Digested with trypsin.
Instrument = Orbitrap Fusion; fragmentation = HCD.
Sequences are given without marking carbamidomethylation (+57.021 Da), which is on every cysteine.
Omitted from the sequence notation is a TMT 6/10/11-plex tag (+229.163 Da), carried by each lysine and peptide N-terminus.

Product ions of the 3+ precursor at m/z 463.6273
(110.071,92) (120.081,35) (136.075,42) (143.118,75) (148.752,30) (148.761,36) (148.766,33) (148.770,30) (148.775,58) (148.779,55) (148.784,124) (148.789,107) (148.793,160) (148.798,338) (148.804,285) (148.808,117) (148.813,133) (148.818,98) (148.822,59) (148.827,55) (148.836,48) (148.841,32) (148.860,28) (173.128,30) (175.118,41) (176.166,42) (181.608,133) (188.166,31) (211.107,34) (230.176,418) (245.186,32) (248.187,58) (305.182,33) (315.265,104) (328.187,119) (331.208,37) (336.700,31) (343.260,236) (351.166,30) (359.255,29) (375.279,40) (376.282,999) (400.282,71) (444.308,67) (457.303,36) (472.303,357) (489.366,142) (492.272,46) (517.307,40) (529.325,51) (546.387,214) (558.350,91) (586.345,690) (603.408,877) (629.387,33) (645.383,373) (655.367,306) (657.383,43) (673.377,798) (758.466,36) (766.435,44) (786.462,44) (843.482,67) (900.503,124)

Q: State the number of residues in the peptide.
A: 9 residues in total.

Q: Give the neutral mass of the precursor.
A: The m/z less the proton mass (1.00728), all multiplied by 3, is 1387.860 Da.

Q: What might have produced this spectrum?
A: LENSLGGIK (prob. 99%)

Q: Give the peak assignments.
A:
- 245.186: y2++
- 315.265: a1
- 343.260: b1
- 359.255: y1-NH3
- 376.282: y1
- 444.308: a2
- 472.303: b2
- 489.366: y2
- 546.387: y3
- 558.350: a3
- 586.345: b3
- 603.408: y4
- 645.383: a4
- 655.367: b4-H2O
- 673.377: b4
- 758.466: a5
- 786.462: b5
- 843.482: b6
- 900.503: b7